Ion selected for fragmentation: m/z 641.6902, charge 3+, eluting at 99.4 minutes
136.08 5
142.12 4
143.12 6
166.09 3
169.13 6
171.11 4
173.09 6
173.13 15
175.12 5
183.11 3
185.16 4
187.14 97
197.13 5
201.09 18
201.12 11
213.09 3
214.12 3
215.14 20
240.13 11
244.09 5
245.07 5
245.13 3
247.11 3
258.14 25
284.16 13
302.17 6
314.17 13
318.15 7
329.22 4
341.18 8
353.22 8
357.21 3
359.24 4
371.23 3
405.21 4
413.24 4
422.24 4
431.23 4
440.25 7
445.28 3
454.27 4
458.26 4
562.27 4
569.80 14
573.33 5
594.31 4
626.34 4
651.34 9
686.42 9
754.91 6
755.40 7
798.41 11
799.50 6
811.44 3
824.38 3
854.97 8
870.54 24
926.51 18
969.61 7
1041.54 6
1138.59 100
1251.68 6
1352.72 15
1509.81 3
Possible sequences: {"TLSLGVTIPDKFYELAR": 0.99}
PTMs: none
Elemental formula: C89H143N21O26
Share of listed intensity explained: 72%
Source protein: Ribonucleoside-diphosphate reductase (nrdE, A0AAX1K5T3)
Protein positions: 279-295
Species: Streptococcus mutans
Precursor neutral mass: 1922.049 Da
Fragment matches: {"y9": 1138.59, "a2": 187.14, "internal SLG": 258.14, "b2": 215.14, "y7": 926.51, "y11": 1352.72, "internal LS-CO": 173.13, "y9(2+)": 569.80, "internal ELA": 314.17, "b3-H2O": 284.16, "y6": 798.41, "internal SLG-H2O": 240.13, "internal LS": 201.12, "y5": 651.34, "internal PDK": 341.18, "y15(2+)": 854.97, "y10": 1251.68, "internal LG-CO": 143.12, "b3": 302.17, "y13(2+)": 754.91, "y8": 1041.54, "imm(Y)": 136.08, "b2-H2O": 197.13, "y1": 175.12, "b5-H2O": 454.27, "internal LG": 171.11, "y3": 359.24, "y10(2+)": 626.34, "internal SLGV": 357.21, "internal LSLG": 371.23, "internal LS-H2O": 183.11, "y14(2+)": 811.44, "internal PD": 213.09}

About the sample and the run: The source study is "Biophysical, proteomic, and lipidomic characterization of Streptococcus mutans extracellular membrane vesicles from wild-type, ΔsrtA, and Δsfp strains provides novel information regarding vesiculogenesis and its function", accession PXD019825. The sample under study is from Streptococcus mutans serotype C. Experimental condition: material: cytoplasmic membrane; medium: Terleckyj defined medium; genotype: sfp deletion. Protease: trypsin. Instrument of acquisition: Q Exactive HF.